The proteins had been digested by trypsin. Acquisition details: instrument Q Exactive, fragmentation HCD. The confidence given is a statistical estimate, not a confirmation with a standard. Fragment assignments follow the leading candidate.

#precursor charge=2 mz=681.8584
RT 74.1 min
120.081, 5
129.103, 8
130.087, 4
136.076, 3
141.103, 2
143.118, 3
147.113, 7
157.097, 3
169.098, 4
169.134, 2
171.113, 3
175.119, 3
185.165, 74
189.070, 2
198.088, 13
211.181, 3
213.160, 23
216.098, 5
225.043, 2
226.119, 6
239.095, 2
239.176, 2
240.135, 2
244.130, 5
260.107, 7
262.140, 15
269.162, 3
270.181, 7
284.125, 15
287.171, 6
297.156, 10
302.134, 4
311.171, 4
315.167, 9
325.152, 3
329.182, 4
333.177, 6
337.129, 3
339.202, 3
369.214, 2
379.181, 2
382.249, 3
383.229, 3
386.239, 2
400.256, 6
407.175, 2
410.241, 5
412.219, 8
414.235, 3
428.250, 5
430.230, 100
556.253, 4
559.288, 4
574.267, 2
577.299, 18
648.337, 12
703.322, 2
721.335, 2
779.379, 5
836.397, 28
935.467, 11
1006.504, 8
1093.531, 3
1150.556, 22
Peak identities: 430.23 is y4, 185.17 is a2, 836.40 is y8, 213.16 is b2, 1150.56 is y12, 577.30 is y5, 262.14 is y2, 284.13 is int(PAD), 198.09 is int(GSA-H2O), 648.34 is y6, 935.47 is y9, 315.17 is y3-H2O, 129.10 is y1-H2O, 1006.50 is y10, 412.22 is y4-H2O, 270.18 is b3, 260.11 is int(GMA), 147.11 is y1, 333.18 is y3, 400.26 is a5, 120.08 is imm(F), 410.24 is b5-H2O, 244.13 is y2-H2O, 216.10 is int(GSA), 779.38 is y7, 428.25 is b5, 130.09 is y1-NH3, 559.29 is y5-H2O, 169.10 is int(PA), 1093.53 is y11, 339.20 is b4-H2O, 143.12 is int(AV-CO), 157.10 is int(VG), 171.11 is int(AV), 407.18 is int(GMAF), 189.07 is int(GM), 141.10 is int(PA-CO)
Candidate peptides:
- LVGSAVGMAFPADK [99%]
Modified residues: none
Calculated monoisotopic mass: 1361.7013 Da
Cleavages seen: 12 of 13
Precursor neutral mass: 1361.702 Da
Order taken from the database: L1-V2